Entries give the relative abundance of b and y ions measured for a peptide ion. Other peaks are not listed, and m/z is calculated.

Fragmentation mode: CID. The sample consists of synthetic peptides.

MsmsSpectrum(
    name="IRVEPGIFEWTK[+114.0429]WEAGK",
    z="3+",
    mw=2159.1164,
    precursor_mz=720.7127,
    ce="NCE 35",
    mz_array=np.array([204.1343,270.1924,275.1714,295.6503,298.1818,326.6925,369.2609,383.2345,404.2140,416.7192,456.7687,467.2431,498.3035,521.2900,560.2827,590.2933,595.3562,614.3297,624.8040,652.3777,664.8535,698.3382,754.8802,765.4617,783.3910,785.9225,831.9174,832.4312,878.9621,896.4387,912.5302,933.4789,943.4834,945.9729,979.0020,1007.5127,1024.0234,1041.5728,1119.5582,1227.6521,1248.6007,1328.6997,1395.6692]),
    intensity_array=np.array([2,6,30,2,2,4,6,12,22,8,12,16,46,16,54,88,6,16,22,30,38,40,6,100,6,14,6,80,12,8,50,72,34,12,44,36,8,70,36,16,12,10,4]),
    assignment=["y2","b2","y3","y5²⁺","b5²⁺","b6²⁺","b3","b7²⁺","y4","y6²⁺","b8²⁺","y7²⁺","b4","b9²⁺","y8²⁺","y5","b5","b10²⁺","y9²⁺","b6","b11²⁺","y10²⁺","y11²⁺","b7","y12²⁺","b12²⁺","y13²⁺","y6","b13²⁺","y14²⁺","b8","y7","b14²⁺","y15²⁺","b15²⁺","b16²⁺","y16²⁺","b9","y8","b10","y9","b11","y10"]
)

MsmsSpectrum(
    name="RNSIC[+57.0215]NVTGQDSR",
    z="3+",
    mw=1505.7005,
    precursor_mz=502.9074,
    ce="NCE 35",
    mz_array=np.array([175.1190,262.1510,281.6326,316.1527,332.1565,373.1741,377.1779,381.6907,422.7083,438.7121,471.2674,473.2322,518.7275,562.2579,565.7722,618.7855,623.2856,631.2980,663.3057,666.8017,745.3410,762.3741,844.4094,876.4170,945.4571]),
    intensity_array=np.array([2,12,2,3,23,6,5,4,83,5,17,44,3,37,3,2,4,5,100,2,8,2,10,3,1]),
    assignment=["y1","y2","y5²⁺","b5²⁺","y6²⁺","b6²⁺","y3","y7²⁺","b7²⁺","y8²⁺","b4","b8²⁺","y9²⁺","y5","b10²⁺","y11²⁺","b11²⁺","b5","y6","b12²⁺","b6","y7","b7","y8","b8"]
)

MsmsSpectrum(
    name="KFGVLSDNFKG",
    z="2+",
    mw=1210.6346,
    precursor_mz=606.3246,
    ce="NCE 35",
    mz_array=np.array([204.1343,276.1707,333.1921,351.2027,390.6980,431.2269,432.2605,465.2456,504.7611,542.2771,545.3446,568.8086,580.2725,632.3766,667.3046,747.4036,780.3887,861.4465,879.4570,936.4785,1008.5149,1083.5470]),
    intensity_array=np.array([9,14,2,5,2,1,20,34,4,5,29,12,9,7,30,41,48,24,8,56,100,77]),
    assignment=["y2","b2","b3","y3","y7²⁺","b8²⁺","b4","y4","b9²⁺","y10²⁺","b5","b10²⁺","y5","b6","y6","b7","y7","b8","y8","y9","b9","y10"]
)

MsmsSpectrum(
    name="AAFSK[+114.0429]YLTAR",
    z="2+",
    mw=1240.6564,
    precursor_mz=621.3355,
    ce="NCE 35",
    mz_array=np.array([175.1190,246.1561,290.1499,312.1792,347.2037,377.1819,433.2481,460.2878,476.7642,550.2984,585.8170,623.3511,782.3832,865.4890,895.4672,952.5211,996.5149,1067.5520,1099.5895]),
    intensity_array=np.array([1,12,3,1,42,4,4,22,25,100,5,1,11,15,32,23,11,9,4]),
    assignment=["y1","y2","b3","y5²⁺","y3","b4","y6²⁺","y4","y7²⁺","y8²⁺","y9²⁺","y5","b6","y6","b7","y7","b8","b9","y8"]
)

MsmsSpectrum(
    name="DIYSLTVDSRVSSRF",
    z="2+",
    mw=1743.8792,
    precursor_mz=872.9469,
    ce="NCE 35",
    mz_array=np.array([392.1816,409.2194,419.7301,477.2436,479.2137,496.2514,526.7778,577.3016,592.2977,595.3198,633.8437,668.8408,677.3597,693.3454,751.4210,758.8914,790.4073,792.4138,815.4334,838.4530,907.4407,953.4799,1052.5483,1150.5739,1153.5961,1249.6423,1266.6801,1336.6743]),
    intensity_array=np.array([3,1,39,2,3,4,2,2,2,7,4,4,3,4,4,7,30,8,100,46,2,2,1,6,1,6,1,8]),
    assignment=["b3","y3","y7²⁺","y8²⁺","b4","y4","y9²⁺","y10²⁺","b5","y5","y11²⁺","b12²⁺","y12²⁺","b6","y6","y13²⁺","b14²⁺","b7","y14²⁺","y7","b8","y8","y9","b10","y10","b11","y11","b12"]
)

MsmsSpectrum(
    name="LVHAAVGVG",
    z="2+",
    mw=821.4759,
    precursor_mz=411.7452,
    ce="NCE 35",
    mz_array=np.array([175.1077,232.1292,324.6950,331.1976,355.2032,374.2292,402.2347,492.2929,591.3613,648.3828,747.4512]),
    intensity_array=np.array([2,3,5,3,2,100,11,3,9,20,2]),
    assignment=["y2","y3","b7²⁺","y4","y8²⁺","b8²⁺","y5","b5","b6","b7","b8"]
)

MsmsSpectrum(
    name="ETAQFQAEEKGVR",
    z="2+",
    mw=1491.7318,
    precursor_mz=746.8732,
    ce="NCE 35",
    mz_array=np.array([231.0975,274.1874,302.1347,331.2088,359.1981,394.7167,430.1932,458.7460,459.3038,532.2802,577.2617,581.7724,588.3464,596.3094,631.8280,682.3519,705.3203,717.3890,776.3574,788.4261,905.4000,916.4847,1034.4425,1063.5531,1162.5375,1191.6117,1219.5590,1262.6488,1318.6273]),
    intensity_array=np.array([2,2,4,29,2,3,8,6,52,24,6,1,59,21,81,50,5,42,4,92,8,84,12,100,3,12,3,7,16]),
    assignment=["b2","y2","b3","y3","y6²⁺","y7²⁺","b4","y8²⁺","y4","y9²⁺","b5","b10²⁺","y5","y10²⁺","y11²⁺","y12²⁺","b6","y6","b7","y7","b8","y8","b9","y9","b10","y10","b11","y11","b12"]
)

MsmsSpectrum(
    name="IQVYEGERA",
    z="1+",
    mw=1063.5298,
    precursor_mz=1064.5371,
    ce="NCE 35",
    mz_array=np.array([341.2183,375.1987,432.2201,504.2816,561.2627,633.3243,690.3457,724.3260,819.3883,823.3945,951.4531,975.4894]),
    intensity_array=np.array([9,2,88,5,8,8,9,18,9,19,5,100]),
    assignment=["b3","y3","y4","b4","y5","b5","b6","y6","b7","y7","y8","b8"]
)